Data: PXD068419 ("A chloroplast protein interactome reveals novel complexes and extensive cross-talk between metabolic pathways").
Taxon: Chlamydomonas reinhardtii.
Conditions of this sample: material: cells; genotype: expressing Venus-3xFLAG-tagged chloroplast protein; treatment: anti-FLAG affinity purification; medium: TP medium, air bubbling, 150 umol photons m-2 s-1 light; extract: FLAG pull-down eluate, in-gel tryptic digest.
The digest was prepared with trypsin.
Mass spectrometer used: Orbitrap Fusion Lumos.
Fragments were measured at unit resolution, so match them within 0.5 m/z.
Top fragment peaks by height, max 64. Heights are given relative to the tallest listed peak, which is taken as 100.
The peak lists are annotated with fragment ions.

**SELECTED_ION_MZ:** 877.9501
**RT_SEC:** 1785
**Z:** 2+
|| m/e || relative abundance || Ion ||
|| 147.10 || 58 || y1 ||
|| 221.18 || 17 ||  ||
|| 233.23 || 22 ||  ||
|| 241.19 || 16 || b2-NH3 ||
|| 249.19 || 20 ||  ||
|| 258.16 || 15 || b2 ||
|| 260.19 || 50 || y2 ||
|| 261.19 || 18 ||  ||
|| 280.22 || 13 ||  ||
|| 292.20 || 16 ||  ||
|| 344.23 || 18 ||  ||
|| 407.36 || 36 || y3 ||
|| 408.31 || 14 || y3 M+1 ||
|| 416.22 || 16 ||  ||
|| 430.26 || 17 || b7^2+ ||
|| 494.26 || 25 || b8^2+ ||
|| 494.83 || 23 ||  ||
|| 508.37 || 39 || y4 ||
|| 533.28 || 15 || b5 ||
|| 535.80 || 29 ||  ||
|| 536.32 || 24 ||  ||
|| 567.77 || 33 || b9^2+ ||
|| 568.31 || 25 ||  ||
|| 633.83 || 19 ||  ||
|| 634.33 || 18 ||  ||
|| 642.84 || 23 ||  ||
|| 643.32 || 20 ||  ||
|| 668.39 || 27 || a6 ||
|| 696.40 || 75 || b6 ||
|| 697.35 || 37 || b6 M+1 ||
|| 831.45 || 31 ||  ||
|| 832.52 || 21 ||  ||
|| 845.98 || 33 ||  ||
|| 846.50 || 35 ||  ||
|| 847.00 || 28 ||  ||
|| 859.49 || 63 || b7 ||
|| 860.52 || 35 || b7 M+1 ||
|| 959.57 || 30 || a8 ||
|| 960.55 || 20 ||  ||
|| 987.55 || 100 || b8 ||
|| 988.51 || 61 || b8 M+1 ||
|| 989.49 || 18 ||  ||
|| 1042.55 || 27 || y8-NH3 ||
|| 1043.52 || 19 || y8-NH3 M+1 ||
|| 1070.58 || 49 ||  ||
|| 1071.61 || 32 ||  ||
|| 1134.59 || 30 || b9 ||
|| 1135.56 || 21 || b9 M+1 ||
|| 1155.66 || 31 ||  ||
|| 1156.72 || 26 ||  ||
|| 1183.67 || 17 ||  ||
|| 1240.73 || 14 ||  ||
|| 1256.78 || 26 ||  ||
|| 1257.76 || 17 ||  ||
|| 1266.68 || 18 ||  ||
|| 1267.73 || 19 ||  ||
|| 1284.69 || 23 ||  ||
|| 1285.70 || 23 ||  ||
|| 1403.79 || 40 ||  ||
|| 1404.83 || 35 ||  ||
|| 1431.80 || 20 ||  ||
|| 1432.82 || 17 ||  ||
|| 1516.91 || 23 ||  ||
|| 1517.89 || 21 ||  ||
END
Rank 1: TRAFGYYQM[Oxidation]ITFLK
Chance of being right: 99%
Chemical formula: C83H123N19O21S
Precursor mass error: -0.3 ppm
Matched intensity: 47%
Cleavages seen: 10 of 13
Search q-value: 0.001
Protein match: Small ribosomal subunit protein uS3c (rps3, Q08365)
Residues whose order the peaks leave open: T1-R2, A3-G5